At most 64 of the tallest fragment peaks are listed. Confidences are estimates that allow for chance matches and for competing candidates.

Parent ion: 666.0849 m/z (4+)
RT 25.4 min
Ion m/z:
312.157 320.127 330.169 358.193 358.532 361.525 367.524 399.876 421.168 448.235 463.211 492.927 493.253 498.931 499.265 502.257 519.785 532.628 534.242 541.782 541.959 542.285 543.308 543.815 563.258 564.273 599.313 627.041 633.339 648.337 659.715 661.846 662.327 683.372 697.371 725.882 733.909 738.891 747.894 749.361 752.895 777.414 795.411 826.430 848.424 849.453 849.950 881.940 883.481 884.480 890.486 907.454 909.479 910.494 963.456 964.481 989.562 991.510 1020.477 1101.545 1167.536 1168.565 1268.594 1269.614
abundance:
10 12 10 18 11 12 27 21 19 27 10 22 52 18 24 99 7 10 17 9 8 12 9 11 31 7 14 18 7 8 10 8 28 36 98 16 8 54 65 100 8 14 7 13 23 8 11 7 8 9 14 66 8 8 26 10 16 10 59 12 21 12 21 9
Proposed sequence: RRYPSAGAGSPPPVTFGDVSVDMAAR
Match confidence: 90%
Could also be: nothing close
Chemical formula: C115H181N35O36S
Monoisotopic mass: 2660.3129 Da
Error: -0.9 ppm
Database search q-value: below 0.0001
Order taken from the database: R1-S10, P13-V14, M23-R26
Marked peaks: 749.36 [y7], 502.26 [b10²⁺], 697.37 [b14²⁺], 907.45 [b18²⁺], 747.89 [b15²⁺], 1020.48 [y10], 738.89 [b15-H2O²⁺], 493.25 [b10-H2O²⁺], 563.26 [y5], 662.33 [y6], 448.24 [y4], 367.52 [b11³⁺], 963.46 [y9], 499.27 [b15³⁺+i], 848.42 [y8], 1268.59 [y12], 399.88 [b12³⁺], 1167.54 [y11], 498.93 [b15³⁺], 599.31 [b12²⁺], 320.13 [internal FGD], 542.29 [b11-H2O²⁺+i], 541.78 [b11-H2O²⁺]

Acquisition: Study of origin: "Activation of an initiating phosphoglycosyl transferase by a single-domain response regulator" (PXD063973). The sample was prepared from Myxococcus xanthus DK 1622. Recorded for this sample: strain: DK1622 background; material: cells. The peptides come from proteins digested with trypsin. Instrument: Orbitrap Exploris 480 (fragmentation by HCD).